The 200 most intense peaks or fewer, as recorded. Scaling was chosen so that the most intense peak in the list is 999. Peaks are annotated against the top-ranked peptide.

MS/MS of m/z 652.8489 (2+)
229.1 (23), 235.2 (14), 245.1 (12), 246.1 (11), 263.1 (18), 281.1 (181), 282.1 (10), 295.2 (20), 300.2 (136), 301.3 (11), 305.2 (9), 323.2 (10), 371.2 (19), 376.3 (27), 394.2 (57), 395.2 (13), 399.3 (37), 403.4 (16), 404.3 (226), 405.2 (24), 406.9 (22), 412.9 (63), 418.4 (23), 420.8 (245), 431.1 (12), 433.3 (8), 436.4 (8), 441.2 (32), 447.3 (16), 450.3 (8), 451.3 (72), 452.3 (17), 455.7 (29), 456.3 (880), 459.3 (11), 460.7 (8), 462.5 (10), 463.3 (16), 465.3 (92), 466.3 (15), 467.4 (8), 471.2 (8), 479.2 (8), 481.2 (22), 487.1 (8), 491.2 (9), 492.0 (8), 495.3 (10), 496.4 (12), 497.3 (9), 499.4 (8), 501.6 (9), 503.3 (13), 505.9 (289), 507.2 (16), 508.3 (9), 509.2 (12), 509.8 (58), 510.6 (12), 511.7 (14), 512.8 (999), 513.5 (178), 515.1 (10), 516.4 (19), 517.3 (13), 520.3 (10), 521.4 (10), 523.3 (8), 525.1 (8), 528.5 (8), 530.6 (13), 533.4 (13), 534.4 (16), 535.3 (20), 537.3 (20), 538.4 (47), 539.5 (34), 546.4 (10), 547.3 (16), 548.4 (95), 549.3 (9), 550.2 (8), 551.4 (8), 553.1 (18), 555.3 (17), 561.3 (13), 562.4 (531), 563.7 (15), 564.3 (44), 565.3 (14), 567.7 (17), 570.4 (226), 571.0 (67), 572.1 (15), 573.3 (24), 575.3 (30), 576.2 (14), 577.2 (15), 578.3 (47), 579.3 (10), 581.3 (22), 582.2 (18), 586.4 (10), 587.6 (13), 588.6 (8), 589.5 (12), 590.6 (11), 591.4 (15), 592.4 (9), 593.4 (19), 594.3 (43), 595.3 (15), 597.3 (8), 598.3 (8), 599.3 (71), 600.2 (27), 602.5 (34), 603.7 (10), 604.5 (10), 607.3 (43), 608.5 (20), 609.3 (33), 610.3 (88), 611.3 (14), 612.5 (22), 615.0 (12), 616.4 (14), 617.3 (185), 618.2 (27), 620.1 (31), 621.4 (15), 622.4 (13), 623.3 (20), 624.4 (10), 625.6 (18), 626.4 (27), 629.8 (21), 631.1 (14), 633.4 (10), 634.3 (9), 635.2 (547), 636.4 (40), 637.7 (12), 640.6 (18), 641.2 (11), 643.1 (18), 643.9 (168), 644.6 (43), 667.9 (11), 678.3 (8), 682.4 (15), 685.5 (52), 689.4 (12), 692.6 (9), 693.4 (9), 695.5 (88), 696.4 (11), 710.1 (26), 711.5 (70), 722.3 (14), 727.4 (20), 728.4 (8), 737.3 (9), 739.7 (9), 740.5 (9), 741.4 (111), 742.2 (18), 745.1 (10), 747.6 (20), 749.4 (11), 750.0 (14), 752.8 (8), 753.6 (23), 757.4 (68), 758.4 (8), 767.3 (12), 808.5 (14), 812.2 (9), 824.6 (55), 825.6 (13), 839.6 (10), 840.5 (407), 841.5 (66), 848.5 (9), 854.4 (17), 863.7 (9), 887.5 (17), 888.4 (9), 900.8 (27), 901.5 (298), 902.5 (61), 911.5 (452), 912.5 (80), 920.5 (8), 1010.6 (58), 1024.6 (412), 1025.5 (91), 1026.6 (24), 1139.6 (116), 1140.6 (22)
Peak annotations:
281.1  y2
394.2  y3
395.2  y3 M+1
418.4  b1
465.3  y4
466.3  y4 M+1
564.3  y5
565.3  y5 M+1
578.3  b2
579.3  b2 M+1
643.9  prec-H2O^2
741.4  b3
742.2  b3 M+1
840.5  b4
841.5  b4 M+1
911.5  b5
912.5  b5 M+1
1024.6  b6
1025.5  b6 M+1
1139.6  b7
1140.6  b7 M+1
Leading candidate: [TMTpro]-LC[Carbamidomethyl]YVALDF
Match confidence: almost certain
Elemental formula: C55[13C]7H94N10[15N]2O16S | Calculated mass: 1303.6807 Da | Precursor mass error: +2.0 ppm | Cleavages seen: 7 of 7 | Observed mass: 1303.683 Da | Cleavage: one end was not made by the enzyme

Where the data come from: Material from Rattus norvegicus was analysed. Sample details: strain: Sprague Dawley; material: supraoptic nucleus (neuronal cell bodies); group: treatments mixed within TMT plex: control and 48 h water deprivation; fraction: 12. The protease used was trypsin. The spectra come from Orbitrap Fusion Lumos, and fragmentation was by CID. Low-resolution MS/MS; allow 0.5 m/z on fragment masses.